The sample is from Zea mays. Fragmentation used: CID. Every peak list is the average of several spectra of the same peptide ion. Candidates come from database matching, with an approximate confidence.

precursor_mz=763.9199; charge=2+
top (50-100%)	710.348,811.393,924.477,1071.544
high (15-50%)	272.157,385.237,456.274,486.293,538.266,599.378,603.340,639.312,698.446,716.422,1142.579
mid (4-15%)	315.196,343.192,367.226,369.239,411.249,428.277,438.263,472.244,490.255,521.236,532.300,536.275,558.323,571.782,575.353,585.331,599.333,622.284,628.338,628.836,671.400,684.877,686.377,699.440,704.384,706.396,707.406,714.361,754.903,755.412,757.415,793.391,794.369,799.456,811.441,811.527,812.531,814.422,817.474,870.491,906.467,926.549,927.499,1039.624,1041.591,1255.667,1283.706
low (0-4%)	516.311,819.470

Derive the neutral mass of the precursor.
In daltons, 1525.825, from (m/z − 1.00728) × 2.

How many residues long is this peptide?
It contains 14 residues.

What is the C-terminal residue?
R, that is, arginine.

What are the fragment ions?
- b3, 272.16
- b4-H2O, 367.23
- int(ALLA), 369.24
- b4, 385.24
- a5, 428.28
- b5-H2O, 438.26
- b5, 456.27
- y4-NH3, 521.24
- y9++, 536.28
- y4, 538.27
- a6, 575.35
- b6-H2O, 585.33
- b6, 603.34
- y5-NH3, 622.28
- y11++, 628.34
- y11++ M+1, 628.84
- y5, 639.31
- y12++, 684.88
- y6, 710.35
- b7, 716.42
- precursor-H2O++, 754.90
- precursor-H2O++ M+1, 755.41
- y7-H2O, 793.39
- y7-NH3, 794.37
- b8-H2O, 799.46
- y7, 811.39
- b8, 817.47
- b9-H2O, 870.49
- y8-H2O, 906.47
- y8, 924.48
- y9, 1071.54
- y10, 1142.58
- y11, 1255.67

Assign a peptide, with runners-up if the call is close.
SALLAFLTATPHER
Probability: 99%

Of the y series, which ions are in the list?
y4, y5, y6, y7, y8, y9, y10, y11 and y12.

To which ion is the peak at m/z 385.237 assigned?
m/z 385.237 is identified as b4, representing the first 4 residues (SALL), charge 1+.